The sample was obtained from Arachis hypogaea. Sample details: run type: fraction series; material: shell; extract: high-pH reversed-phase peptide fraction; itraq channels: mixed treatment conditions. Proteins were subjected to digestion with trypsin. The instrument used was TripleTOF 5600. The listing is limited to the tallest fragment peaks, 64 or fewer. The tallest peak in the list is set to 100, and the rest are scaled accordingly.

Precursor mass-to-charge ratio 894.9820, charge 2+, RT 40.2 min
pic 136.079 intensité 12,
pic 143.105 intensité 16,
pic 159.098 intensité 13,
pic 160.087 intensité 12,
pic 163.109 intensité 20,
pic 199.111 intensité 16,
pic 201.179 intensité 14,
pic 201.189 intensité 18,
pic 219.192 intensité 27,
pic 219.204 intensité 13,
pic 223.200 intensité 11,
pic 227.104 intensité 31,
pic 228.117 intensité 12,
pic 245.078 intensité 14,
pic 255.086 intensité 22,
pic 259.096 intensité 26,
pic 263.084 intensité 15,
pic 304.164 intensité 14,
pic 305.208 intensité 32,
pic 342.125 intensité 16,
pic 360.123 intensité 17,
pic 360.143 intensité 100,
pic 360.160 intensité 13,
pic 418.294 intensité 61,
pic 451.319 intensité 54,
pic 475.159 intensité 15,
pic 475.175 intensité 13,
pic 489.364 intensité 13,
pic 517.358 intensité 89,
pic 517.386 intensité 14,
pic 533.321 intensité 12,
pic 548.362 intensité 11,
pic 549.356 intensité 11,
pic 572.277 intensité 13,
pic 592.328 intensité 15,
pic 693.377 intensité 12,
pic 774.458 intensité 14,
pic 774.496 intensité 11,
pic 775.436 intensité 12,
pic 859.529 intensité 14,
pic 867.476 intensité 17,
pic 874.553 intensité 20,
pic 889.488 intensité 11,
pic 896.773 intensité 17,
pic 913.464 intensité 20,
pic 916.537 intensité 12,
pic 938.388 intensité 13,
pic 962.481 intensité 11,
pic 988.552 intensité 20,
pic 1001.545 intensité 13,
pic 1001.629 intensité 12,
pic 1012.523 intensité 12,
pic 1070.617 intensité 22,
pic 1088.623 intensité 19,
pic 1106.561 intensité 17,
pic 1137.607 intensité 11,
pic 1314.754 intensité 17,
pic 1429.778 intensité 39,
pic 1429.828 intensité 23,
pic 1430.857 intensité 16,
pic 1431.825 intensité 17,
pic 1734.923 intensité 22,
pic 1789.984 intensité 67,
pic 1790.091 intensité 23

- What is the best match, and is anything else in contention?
  1) (+304.21)-LVPSGTAASLLDPED: near certain, 99%

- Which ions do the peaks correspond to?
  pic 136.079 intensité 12 none,
pic 143.105 intensité 16 none,
pic 159.098 intensité 13 none,
pic 160.087 intensité 12 none,
pic 163.109 intensité 20 none,
pic 199.111 intensité 16 none,
pic 201.179 intensité 14 none,
pic 201.189 intensité 18 none,
pic 219.192 intensité 27 none,
pic 219.204 intensité 13 none,
pic 223.200 intensité 11 none,
pic 227.104 intensité 31 none,
pic 228.117 intensité 12 none,
pic 245.078 intensité 14 y2-H2O,
pic 255.086 intensité 22 none,
pic 259.096 intensité 26 none,
pic 263.084 intensité 15 y2,
pic 304.164 intensité 14 none,
pic 305.208 intensité 32 none,
pic 342.125 intensité 16 y3-H2O,
pic 360.123 intensité 17 none,
pic 360.143 intensité 100 y3,
pic 360.160 intensité 13 none,
pic 418.294 intensité 61 b1,
pic 451.319 intensité 54 none,
pic 475.159 intensité 15 y4,
pic 475.175 intensité 13 none,
pic 489.364 intensité 13 a2,
pic 517.358 intensité 89 b2,
pic 517.386 intensité 14 none,
pic 533.321 intensité 12 none,
pic 548.362 intensité 11 none,
pic 549.356 intensité 11 none,
pic 572.277 intensité 13 none,
pic 592.328 intensité 15 none,
pic 693.377 intensité 12 none,
pic 774.458 intensité 14 none,
pic 774.496 intensité 11 none,
pic 775.436 intensité 12 none,
pic 859.529 intensité 14 b6,
pic 867.476 intensité 17 none,
pic 874.553 intensité 20 none,
pic 889.488 intensité 11 none,
pic 896.773 intensité 17 none,
pic 913.464 intensité 20 none,
pic 916.537 intensité 12 none,
pic 938.388 intensité 13 none,
pic 962.481 intensité 11 none,
pic 988.552 intensité 20 none,
pic 1001.545 intensité 13 none,
pic 1001.629 intensité 12 none,
pic 1012.523 intensité 12 none,
pic 1070.617 intensité 22 b9-H2O,
pic 1088.623 intensité 19 b9,
pic 1106.561 intensité 17 none,
pic 1137.607 intensité 11 none,
pic 1314.754 intensité 17 none,
pic 1429.778 intensité 39 none,
pic 1429.828 intensité 23 b12,
pic 1430.857 intensité 16 none,
pic 1431.825 intensité 17 none,
pic 1734.923 intensité 22 none,
pic 1789.984 intensité 67 none,
pic 1790.091 intensité 23 none